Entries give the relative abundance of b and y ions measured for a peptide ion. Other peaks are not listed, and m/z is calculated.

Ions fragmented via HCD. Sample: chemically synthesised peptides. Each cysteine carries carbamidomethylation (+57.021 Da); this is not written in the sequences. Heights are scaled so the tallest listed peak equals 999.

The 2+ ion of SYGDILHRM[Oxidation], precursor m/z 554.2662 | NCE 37
572.297 (999) [y4]
857.430 (955) [y7]
459.213 (885) [y3]
251.103 (784) [b2]
166.053 (645) [y1]
423.151 (511) [b4]
685.381 (448) [y5]
322.154 (338) [y2]
308.124 (239) [b3]
429.219 (218) [y7++]
800.408 (176) [y6]
510.750 (118) [y8++]
286.652 (99) [y4++]
343.194 (85) [y5++]

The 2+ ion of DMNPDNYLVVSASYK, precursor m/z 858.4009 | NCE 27
1355.684 (999) [y12]
678.346 (933) [y12++]
555.277 (494) [y5]
654.346 (471) [y6]
866.498 (450) [y8]
735.367 (447) [y13++]
753.414 (439) [y7]
247.075 (377) [b2]
361.118 (280) [b3]
1029.562 (249) [y9]
1143.604 (191) [y10]
1258.631 (142) [y11]
397.208 (128) [y3]
468.245 (85) [y4]
310.176 (56) [y2]
1469.727 (56) [y13]
147.113 (52) [y1]
963.388 (43) [b8]
1161.525 (23) [b10]
1062.456 (22) [b9]
687.240 (19) [b6]
573.197 (13) [b5]

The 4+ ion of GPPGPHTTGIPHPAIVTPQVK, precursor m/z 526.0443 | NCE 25
649.699 (999) [y19+++]
476.795 (461) [y9++]
155.081 (216) [b2]
575.294 (141) [b12++]
784.493 (107) [y7]
439.895 (95) [b14+++]
952.583 (81) [y9]
779.951 (77) [y15++]
272.137 (76) [b6++]
506.764 (74) [b11++]
671.409 (74) [y6]
598.340 (68) [y17+++]
678.904 (63) [y13++]
147.113 (59) [y1]
729.427 (50) [y14++]
322.661 (50) [b7++]
477.589 (44) [b15+++]
572.340 (43) [y5]
471.293 (41) [y4]
915.468 (40) [b10]
593.851 (35) [y11++]
617.348 (34) [y18+++]
815.939 (34) [b17++]
383.865 (34) [b12+++]
855.530 (32) [y8]
458.238 (24) [b10++]
309.156 (21) [b4]

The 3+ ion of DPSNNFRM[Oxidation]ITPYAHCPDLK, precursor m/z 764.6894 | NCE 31
1100.519 (999) [y9]
260.197 (834) [y2]
550.763 (447) [y9++]
489.709 (332) [b8++]
147.113 (322) [y1]
472.277 (318) [y4]
632.307 (280) [y5]
840.403 (264) [y7]
769.366 (263) [y6]
1016.936 (246) [b17++]
596.774 (236) [b10++]
213.087 (207) [b2]
1003.467 (185) [y8]
1192.542 (165) [b10]
959.422 (154) [b16++]
1040.491 (146) [y17++]
546.251 (122) [b9++]
1201.567 (120) [y10]
978.410 (111) [b8]
601.287 (107) [y10++]
385.187 (96) [y6++]
300.119 (96) [b3]
831.374 (94) [b7]
910.896 (84) [b15++]
1091.494 (84) [b9]
939.953 (37) [y15++]
528.205 (30) [b5]
416.191 (30) [b7++]
375.224 (29) [y3]
420.705 (27) [y7++]
645.301 (27) [b11++]
1523.695 (27) [b13]

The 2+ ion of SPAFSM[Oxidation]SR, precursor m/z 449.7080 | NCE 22
406.192 (999) [y7++]
714.324 (623) [y6]
643.287 (554) [y5]
496.218 (546) [y4]
185.092 (384) [b2]
256.129 (375) [b3]
403.198 (145) [b4]
357.666 (128) [y6++]
409.186 (57) [y3]
262.151 (29) [y2]
490.230 (20) [b5]
811.377 (17) [y7]
322.147 (17) [y5++]
175.119 (14) [y1]
637.265 (9) [b6]
724.297 (7) [b7]
248.613 (2) [y4++]

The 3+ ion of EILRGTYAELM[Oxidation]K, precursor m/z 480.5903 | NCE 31
607.312 (999) [y5]
407.232 (593) [y3]
536.275 (546) [y4]
599.318 (529) [y10++]
294.148 (493) [y2]
770.375 (247) [y6]
147.113 (200) [y1]
542.776 (161) [y9++]
904.489 (124) [b8]
243.134 (88) [b2]
655.860 (78) [y11++]
670.388 (78) [b6]
833.452 (56) [b7]
304.160 (47) [y5++]
569.341 (25) [b5]

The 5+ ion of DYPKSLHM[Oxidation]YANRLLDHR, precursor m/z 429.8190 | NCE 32
312.178 (999) [y2]
175.119 (270) [y1]
579.312 (130) [y9++]
497.781 (102) [y8++]
547.947 (71) [y13+++]
481.242 (68) [y11+++]
590.646 (65) [y14+++]
462.262 (54) [y7++]
652.830 (51) [y10++]
279.098 (40) [b2]
156.593 (31) [y2++]
540.289 (27) [y4]
721.359 (27) [y11++]
427.205 (24) [y3]
386.544 (14) [y9+++]
821.418 (13) [y13++]
421.214 (13) [b7++]
518.937 (12) [y12+++]
435.556 (11) [y10+++]
270.648 (7) [y4++]

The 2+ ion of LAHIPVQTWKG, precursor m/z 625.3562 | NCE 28
322.187 (999) [b3]
815.441 (886) [y7]
435.271 (325) [b4]
533.296 (182) [y9++]
928.525 (161) [y8]
204.134 (139) [y2]
491.261 (60) [y4]
568.814 (57) [y10++]
860.499 (56) [b8]
390.214 (47) [y3]
408.224 (43) [y7++]
1046.578 (41) [b9]
619.320 (39) [y5]
759.451 (30) [b7]
1065.584 (21) [y9]
631.393 (17) [b6]
185.128 (15) [b2]
718.388 (15) [y6]
430.753 (10) [b8++]
532.324 (9) [b5]
464.766 (9) [y8++]
380.229 (8) [b7++]
587.840 (7) [b10++]

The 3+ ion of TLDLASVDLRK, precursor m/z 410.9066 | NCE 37
416.298 (999) [y3]
788.462 (571) [y7]
717.425 (533) [y6]
531.325 (406) [y4]
630.393 (162) [y5]
215.139 (147) [b2]
330.166 (118) [b3]
147.113 (87) [y1]
359.216 (83) [y6++]
303.214 (65) [y2]
394.735 (60) [y7++]
315.700 (49) [y5++]
700.388 (43) [b7]
208.653 (33) [y3++]
901.547 (31) [y8]
1016.573 (26) [y9]
451.277 (19) [y8++]
266.166 (17) [y4++]

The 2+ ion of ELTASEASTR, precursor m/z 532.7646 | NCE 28
650.310 (999) [y6]
822.395 (810) [y8]
721.348 (496) [y7]
563.278 (350) [y5]
434.236 (271) [y4]
243.134 (220) [b2]
411.701 (217) [y8++]
175.119 (216) [y1]
363.199 (199) [y3]
631.293 (144) [b6]
502.251 (110) [b5]
344.182 (105) [b3]
415.219 (88) [b4]

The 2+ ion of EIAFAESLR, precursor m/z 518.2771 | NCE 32
793.420 (999) [y7]
575.315 (968) [y5]
722.383 (546) [y6]
504.278 (370) [y4]
375.235 (200) [y3]
243.134 (198) [b2]
175.119 (77) [y1]
314.171 (63) [b3]
361.695 (59) [y6++]
288.203 (25) [y2]
906.504 (11) [y8]
461.239 (6) [b4]
397.214 (5) [y7++]
288.161 (4) [y5++]

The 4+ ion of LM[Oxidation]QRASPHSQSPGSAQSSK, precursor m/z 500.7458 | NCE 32
620.299 (999) [b11++]
664.326 (551) [y7]
607.305 (442) [y6]
381.193 (425) [y8++]
697.336 (370) [b13++]
761.379 (292) [y8]
321.177 (289) [y3]
520.273 (269) [y5]
449.235 (267) [y4]
576.783 (267) [b10++]
703.356 (201) [b6]
469.237 (180) [b8++]
512.753 (170) [b9++]
384.857 (131) [b10+++]
413.868 (130) [b11+++]
234.145 (117) [y2]
629.631 (109) [y18+++]
494.237 (87) [b14+++]
937.467 (78) [b8]
147.113 (75) [y1]

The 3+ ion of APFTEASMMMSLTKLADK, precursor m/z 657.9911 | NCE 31
169.097 (999) [b2]
875.520 (724) [y8]
147.113 (532) [y1]
1006.560 (509) [y9]
902.438 (467) [y16++]
828.904 (400) [y15++]
675.404 (306) [y6]
262.140 (270) [y2]
1137.601 (269) [y10]
704.325 (258) [b7]
713.859 (252) [y13++]
778.380 (249) [y14++]
569.304 (209) [y10++]
316.166 (201) [b3]
617.293 (184) [b6]
574.356 (182) [y5]
503.784 (167) [y9++]
438.263 (160) [y8++]
333.177 (159) [y3]
446.261 (149) [y4]
966.406 (143) [b9]
788.488 (137) [y7]
417.213 (130) [b4]
678.340 (118) [y12++]
546.256 (98) [b5]
394.747 (75) [y7++]

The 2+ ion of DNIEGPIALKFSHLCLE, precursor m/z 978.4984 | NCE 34
230.077 (999) [b2]
343.161 (287) [b3]
742.900 (156) [y13++]
421.175 (141) [y3]
1033.514 (139) [y8]
848.430 (130) [b15++]
1217.635 (116) [y10]
711.872 (115) [b13++]
905.419 (104) [y7]
768.414 (102) [b14++]
758.350 (99) [y6]
1146.598 (96) [y9]
671.318 (92) [y5]
472.204 (87) [b4]
1484.793 (86) [y13]
807.421 (76) [y14++]
1427.771 (73) [y12]
714.389 (66) [y12++]
529.225 (56) [b5]
261.145 (56) [y2]
810.399 (49) [b8]
904.972 (46) [b16++]
534.259 (42) [y4]
863.963 (35) [y15++]
739.362 (28) [b7]
923.483 (26) [b9]
148.060 (24) [y1]
1285.679 (23) [b12]
920.985 (20) [y16++]
1422.738 (18) [b13]
1613.836 (17) [y14]
1198.647 (16) [b11]
1330.719 (14) [y11]
626.278 (11) [b6]
1535.822 (11) [b14]